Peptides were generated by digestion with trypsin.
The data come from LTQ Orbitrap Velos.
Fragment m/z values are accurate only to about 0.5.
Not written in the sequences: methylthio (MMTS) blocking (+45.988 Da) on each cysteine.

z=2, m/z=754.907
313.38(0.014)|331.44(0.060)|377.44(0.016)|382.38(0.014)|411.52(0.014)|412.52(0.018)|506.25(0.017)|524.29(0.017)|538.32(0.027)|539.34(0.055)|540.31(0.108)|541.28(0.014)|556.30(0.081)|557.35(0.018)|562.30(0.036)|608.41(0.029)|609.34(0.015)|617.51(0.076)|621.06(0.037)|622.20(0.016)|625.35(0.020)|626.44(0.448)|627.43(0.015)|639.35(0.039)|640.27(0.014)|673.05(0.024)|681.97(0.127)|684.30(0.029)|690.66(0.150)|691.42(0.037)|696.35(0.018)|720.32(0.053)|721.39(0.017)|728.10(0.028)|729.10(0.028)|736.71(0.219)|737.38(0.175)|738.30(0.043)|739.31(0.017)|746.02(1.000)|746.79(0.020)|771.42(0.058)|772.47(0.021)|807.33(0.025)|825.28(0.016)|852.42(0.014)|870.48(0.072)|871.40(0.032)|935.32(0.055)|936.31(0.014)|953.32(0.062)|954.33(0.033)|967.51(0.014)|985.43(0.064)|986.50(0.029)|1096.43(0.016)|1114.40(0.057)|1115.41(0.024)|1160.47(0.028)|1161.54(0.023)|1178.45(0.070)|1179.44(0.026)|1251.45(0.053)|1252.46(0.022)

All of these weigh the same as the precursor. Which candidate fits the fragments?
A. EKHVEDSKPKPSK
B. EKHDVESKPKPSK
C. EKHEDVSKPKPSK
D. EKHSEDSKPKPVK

The answer is C. Count the b and y ions that match: 14 for A, 15 for B, 17 for C and 7 for D.

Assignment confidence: secure
Peak assignments:
ion	m/z
precursor-H2O^2+	746.02
y11^2+	626.44
y12^2+	690.66
y5	556.30
y8	870.48
b10	1178.45
y9	985.43
b8	953.32
y7	771.42
b8-H2O	935.32
y5-NH3	539.34
b6-H2O	720.32
b5	639.35
b5-H2O	621.06
b8 13C	954.33
y8 13C	871.40
y6	684.30
y9 13C	986.50
b10-H2O	1160.47
y5-H2O	538.32
b10 13C	1179.44
b7-H2O	807.33
y7 13C	772.47
y5 13C	557.35
b5 13C	640.27